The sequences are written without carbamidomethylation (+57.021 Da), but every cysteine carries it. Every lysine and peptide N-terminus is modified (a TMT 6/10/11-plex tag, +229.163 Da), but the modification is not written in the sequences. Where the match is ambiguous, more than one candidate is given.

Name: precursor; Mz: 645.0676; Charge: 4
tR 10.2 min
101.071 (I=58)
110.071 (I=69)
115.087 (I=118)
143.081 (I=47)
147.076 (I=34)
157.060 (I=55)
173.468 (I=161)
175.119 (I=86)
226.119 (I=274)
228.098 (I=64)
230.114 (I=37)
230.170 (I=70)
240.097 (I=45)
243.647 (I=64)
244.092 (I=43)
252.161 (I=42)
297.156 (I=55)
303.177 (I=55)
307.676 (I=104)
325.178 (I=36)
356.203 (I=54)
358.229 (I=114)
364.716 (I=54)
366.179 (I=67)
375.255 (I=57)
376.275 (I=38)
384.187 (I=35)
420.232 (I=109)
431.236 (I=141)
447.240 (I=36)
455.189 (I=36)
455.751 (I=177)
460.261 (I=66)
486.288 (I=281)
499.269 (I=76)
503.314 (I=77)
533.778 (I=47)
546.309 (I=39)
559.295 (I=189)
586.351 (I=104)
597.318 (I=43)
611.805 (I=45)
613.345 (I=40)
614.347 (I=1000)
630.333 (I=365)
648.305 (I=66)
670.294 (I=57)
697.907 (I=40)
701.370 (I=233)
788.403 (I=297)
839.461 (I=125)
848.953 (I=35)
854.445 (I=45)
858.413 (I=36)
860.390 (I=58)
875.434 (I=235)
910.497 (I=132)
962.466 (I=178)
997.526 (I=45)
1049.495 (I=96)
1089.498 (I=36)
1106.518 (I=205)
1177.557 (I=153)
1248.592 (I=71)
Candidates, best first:
1. QQQPQASSSSAAAGSSSSAAQQQR [99%]
Modifications: only the fixed ones; Monoisotopic mass: 2576.2378 Da; Precursor mass error: +1.4 ppm; Explained intensity: 71%; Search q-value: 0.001; Protein's organism: Chaetomium thermophilum; Stretches of unproven order: P4-Q5, S8-A11
Peaks accounted for: 175.119 = y1+ +R | 303.177 = y2+ +Q | 431.236 = y3+ +Q | 559.295 = y4+ +Q | 630.333 = y5+ +A | 701.370 = y6+ +A | 788.403 = y7+ +S | 875.434 = y8+ +S | 962.466 = y9+ +S | 1049.495 = y10+ +S | 1106.518 = y11+ +G | 1177.557 = y12+ +A | 1248.592 = y13+ +A | 358.229 = b1+ +Q | 486.288 = b2+ +Q | 614.347 = b3+ +Q | 839.461 = b5+ +PQ | 910.497 = b6+ +A | 997.526 = b7+ +S | 858.413 = y8-NH3+ | 1089.498 = y11-NH3+ | 597.318 = b3-NH3+ | 586.351 = a3+ | 115.087 = int(AA-CO) | 143.081 = int(AA) | 226.119 = int(QP) | 230.114 = int(SAA) | 297.156 = int(PQA) | 384.187 = int(PQAS) | 101.071 = Imm-Q | 230.170 = whole tag

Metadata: In terms of species, the sample is from Thermochaetoides thermophila. The sample: strain: CGMCC 3.17990; material: mycelium; medium: CCM medium; time: 3 days growth; temperature: 30, 50 and 55 °C mixed in one TMT set; fraction: 1. Protease: trypsin. Acquisition: HCD on Q Exactive Plus.